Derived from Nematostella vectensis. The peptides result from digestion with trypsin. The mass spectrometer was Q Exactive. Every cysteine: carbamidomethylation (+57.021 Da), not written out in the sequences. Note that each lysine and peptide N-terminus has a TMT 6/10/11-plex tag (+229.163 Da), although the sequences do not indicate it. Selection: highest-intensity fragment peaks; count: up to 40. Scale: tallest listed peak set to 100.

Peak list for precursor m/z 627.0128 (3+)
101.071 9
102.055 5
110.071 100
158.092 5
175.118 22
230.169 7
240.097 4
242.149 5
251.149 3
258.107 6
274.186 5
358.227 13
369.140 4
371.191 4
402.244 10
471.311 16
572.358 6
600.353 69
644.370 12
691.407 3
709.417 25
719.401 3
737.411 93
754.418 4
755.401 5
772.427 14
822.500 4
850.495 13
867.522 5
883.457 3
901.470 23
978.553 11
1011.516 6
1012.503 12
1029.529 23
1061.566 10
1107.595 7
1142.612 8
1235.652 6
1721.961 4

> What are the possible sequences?
QLEHLQEQLEQVR
Est. probability: 99%

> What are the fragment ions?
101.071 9 immonium Q
102.055 5 immonium E
110.071 100 immonium H
158.092 5 y(1)-NH3
175.118 22 y(1)
230.169 7 cleaved tag
240.097 4 int. QE-H2O
242.149 5 int. LQ
251.149 3 int. HL
258.107 6 int. QE
274.186 5 y(2)
358.227 13 b(1)
369.140 4 unknown
371.191 4 int. LQE
402.244 10 y(3)
471.311 16 b(2)
572.358 6 a(3)
600.353 69 b(3)
644.370 12 y(5)
691.407 3 unknown
709.417 25 a(4)
719.401 3 b(4)-H2O
737.411 93 b(4)
754.418 4 y(6)-H2O
755.401 5 y(6)-NH3
772.427 14 y(6)
822.500 4 a(5)
850.495 13 b(5)
867.522 5 unknown
883.457 3 y(7)-H2O
901.470 23 y(7)
978.553 11 b(6)
1011.516 6 y(8)-H2O
1012.503 12 y(8)-NH3
1029.529 23 y(8)
1061.566 10 unknown
1107.595 7 b(7)
1142.612 8 y(9)
1235.652 6 b(8)
1721.961 4 unknown

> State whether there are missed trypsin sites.
Zero.

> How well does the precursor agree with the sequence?
Calculated m/z: 627.0127; error: +0.2 ppm.

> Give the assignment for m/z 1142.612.
m/z 1142.612 is identified as y(9), representing the last 9 residues (LQEQLEQVR), charge 1+.

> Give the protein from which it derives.
NF-kappa-B essential modulator NEMO CC2-LZ domain-containing protein (NEMVEDRAFT_v1g248372, A7T0M5), residues 339 to 351.